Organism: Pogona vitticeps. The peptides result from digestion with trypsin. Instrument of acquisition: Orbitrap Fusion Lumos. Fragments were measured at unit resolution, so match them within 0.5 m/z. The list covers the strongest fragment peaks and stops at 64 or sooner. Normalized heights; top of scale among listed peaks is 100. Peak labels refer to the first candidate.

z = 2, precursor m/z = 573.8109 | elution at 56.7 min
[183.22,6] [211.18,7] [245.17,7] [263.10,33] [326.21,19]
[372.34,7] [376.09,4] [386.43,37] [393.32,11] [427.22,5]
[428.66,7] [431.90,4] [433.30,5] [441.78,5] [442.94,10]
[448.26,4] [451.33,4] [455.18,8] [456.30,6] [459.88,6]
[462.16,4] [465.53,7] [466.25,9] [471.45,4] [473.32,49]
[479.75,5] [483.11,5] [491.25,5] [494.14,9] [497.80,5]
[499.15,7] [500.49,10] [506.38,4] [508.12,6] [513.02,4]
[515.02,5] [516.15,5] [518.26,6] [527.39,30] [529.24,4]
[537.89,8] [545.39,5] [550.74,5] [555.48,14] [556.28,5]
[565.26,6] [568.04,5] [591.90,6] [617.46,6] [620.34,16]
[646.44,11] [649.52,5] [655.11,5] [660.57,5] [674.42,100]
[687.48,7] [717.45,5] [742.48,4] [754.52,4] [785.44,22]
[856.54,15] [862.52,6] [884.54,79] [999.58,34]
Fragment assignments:
m/z 245.17: y2-H2O
m/z 263.10: y2
m/z 386.43: b7++
m/z 442.94: b8++
m/z 455.18: y4-H2O
m/z 473.32: y4
m/z 500.49: b9++
m/z 527.39: b5
m/z 620.34: y5
m/z 646.44: a6
m/z 674.42: b6
m/z 754.52: b7-NH3
m/z 856.54: a8
m/z 884.54: b8
m/z 999.58: b9
Top hit: GTRLVFPLDE
Match probability: 0.99
Competing matches: n/a
PTMs: none | Molecular formula: C52H83N13O16 | Monoisotopic mass: 1145.6081 Da | Cleavages seen: 5 of 9 | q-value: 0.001 | Protein match: Sodium/hydrogen exchanger (SLC9A7, A0ABM5FYP9) | Residues: 691-700 | Residues whose order the peaks leave open: G1-V5